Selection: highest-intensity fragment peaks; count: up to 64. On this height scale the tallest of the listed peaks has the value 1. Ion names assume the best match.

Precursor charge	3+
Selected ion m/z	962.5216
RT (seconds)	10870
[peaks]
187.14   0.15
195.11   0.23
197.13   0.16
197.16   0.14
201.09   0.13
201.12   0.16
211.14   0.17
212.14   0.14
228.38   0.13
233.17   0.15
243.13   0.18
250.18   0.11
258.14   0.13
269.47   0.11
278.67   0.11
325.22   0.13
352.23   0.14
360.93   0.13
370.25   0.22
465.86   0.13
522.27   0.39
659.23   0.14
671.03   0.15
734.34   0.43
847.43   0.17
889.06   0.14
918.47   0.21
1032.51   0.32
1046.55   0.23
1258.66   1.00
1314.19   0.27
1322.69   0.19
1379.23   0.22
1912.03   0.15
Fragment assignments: {"522.27": "y4", "734.34": "y6 +PD", "847.43": "y7 +L", "918.47": "y8 +A", "1032.51": "y9 +N", "1046.55": "y18++", "1258.66": "y22++", "1322.69": "y23++ +Q", "1379.23": "y24++ +I", "370.25": "b3 +KIQ", "1314.19": "y23-NH3++", "352.23": "b3-H2O", "201.09": "internal EA", "211.14": "internal PI", "243.13": "internal EI"}
Candidates, best first:
1. KIQPIVDRINEIYGTLNALPDEAFR (confidence 90%)
Elemental formula: C130H209N35O39
Backbone bonds with an ion: 9 of 24
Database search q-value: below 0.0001
Protein match: Protein translocase subunit SecA (secA, Q8KD18)
Position in protein: 19-43
Organism: Chlorobaculum tepidum
Order not fixed by the main ion series: P4-D7, R8-L16, P20-D21, E22-R25

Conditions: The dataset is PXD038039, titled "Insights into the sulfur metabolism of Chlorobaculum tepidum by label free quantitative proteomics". Origin (species): Chlorobaculum tepidum TLS. Conditions of this sample: material: whole cell lysate; time: 40 hours post incubation. The proteins underwent trypsin digestion. Ion dissociation was performed by HCD.